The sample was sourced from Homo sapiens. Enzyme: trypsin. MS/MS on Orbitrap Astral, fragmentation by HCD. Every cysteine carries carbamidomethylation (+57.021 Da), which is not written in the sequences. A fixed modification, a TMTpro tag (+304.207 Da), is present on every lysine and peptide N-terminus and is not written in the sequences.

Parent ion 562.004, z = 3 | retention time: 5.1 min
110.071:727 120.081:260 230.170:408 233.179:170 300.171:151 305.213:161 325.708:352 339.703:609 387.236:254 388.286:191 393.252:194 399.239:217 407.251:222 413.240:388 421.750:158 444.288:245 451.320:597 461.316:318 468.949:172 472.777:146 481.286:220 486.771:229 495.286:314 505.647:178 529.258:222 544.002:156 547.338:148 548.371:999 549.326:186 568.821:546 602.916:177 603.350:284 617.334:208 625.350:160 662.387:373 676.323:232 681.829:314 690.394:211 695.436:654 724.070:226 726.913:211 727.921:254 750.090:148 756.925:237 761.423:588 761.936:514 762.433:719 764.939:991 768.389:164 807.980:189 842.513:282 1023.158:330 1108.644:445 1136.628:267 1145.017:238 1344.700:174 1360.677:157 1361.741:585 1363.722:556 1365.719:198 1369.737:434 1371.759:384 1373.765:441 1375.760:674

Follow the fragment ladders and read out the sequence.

The precursor at m/z 562.004, charge 3+, has a neutral mass of 1682.990 Da.

Stepping through the y ions from the C-terminus, beginning from water plus a proton (19.018):
y1 451.320: +432.302 = K(+304.21)
y2 548.371: +97.051 = P
y4 842.513: +294.142 = a gap consistent with F + F
From the final y ion to the full peptide (MH+): 841.48 = unidentified residues

b ions, from the N-terminus, starting at a proton (1.007):
b1 461.316: +460.309 = R with the terminal +304.21
b3 695.436: +234.120 = a gap, perhaps A + Y, or F + S, or H + P
b? 1136.628: +441.192 = unidentified residues
Last b ion to whole peptide (MH+, less water): 529.36 = a gap, perhaps K(+304.21) + P

Given the precursor mass, the b ion at 695.436 and the y ion at 842.513 break bonds that are 147.06 apart: F

Partial sequence: R<234.120>F<294.142>PK.

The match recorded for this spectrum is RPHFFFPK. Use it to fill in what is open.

PH accounts for the 234.120 gap (calc. 234.112).
FF accounts for the 294.142 gap (calc. 294.137).
Peptide mass: 1682.991 Da (calculated).

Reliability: 0.99
Fragment assignments: y1 at 451.320, y2 at 548.371, y4 at 842.513, b1 at 461.316, b3 at 695.436, b4++ at 421.750, b5++ at 495.286, b6 at 1136.628, b6++ at 568.821, b3-NH3++ at 339.703, b4-NH3++ at 413.240, b5-NH3++ at 486.771, a6 at 1108.644, int(PHFF) at 529.258, int(PHFFF) at 676.323, imm(H) at 110.071, imm(F) at 120.081, intact tag at 305.213